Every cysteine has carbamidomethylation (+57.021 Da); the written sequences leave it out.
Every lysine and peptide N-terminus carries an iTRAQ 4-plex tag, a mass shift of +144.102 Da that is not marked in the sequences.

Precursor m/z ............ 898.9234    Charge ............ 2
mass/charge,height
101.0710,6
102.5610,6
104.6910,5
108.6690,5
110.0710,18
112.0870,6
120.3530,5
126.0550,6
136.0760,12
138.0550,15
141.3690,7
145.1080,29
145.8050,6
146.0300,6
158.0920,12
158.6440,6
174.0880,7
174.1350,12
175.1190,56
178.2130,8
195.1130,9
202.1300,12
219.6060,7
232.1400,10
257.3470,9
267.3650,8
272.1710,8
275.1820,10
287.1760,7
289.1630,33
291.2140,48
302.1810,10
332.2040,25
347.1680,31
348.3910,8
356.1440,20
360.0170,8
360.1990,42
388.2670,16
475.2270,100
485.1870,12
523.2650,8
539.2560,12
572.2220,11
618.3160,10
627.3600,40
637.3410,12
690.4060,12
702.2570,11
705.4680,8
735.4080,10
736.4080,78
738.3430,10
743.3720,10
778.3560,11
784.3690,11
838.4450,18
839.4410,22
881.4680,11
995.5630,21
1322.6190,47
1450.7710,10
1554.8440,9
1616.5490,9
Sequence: GSADPEEESVLYSNR
Est. probability: 99%
Runners-up: -
Modifications: only the fixed ones; Molecular formula: C72[13C]3H117N20[15N]O30; Monoisotopic mass: 1795.8346 Da; Precursor error: -1.3 ppm; Share of listed intensity explained: 43%; Backbone bonds with an ion: 7 of 14; Precursor neutral mass: 1795.832 Da
Peak annotations: 175.1190 -> y1 | 539.2560 -> y4 | 838.4450 -> y7 | 1322.6190 -> y11 | 202.1300 -> b1 | 289.1630 -> b2 | 360.1990 -> b3 | 475.2270 -> b4 | 158.0920 -> y1-NH3 | 174.1350 -> a1 | 332.2040 -> a3 | 356.1440 -> int(PEE) | 485.1870 -> int(PEEE) | 572.2220 -> int(PEEES) | 112.0870 -> imm(R-NH3) | 136.0760 -> imm(Y) | 145.1080 -> intact tag

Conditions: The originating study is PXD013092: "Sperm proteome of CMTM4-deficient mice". This one is from Mus musculus. Experimental condition: material: sperm; itraq mix: Cmtm4 knockout and wild type. The proteins were cleaved with trypsin. Run on Q Exactive.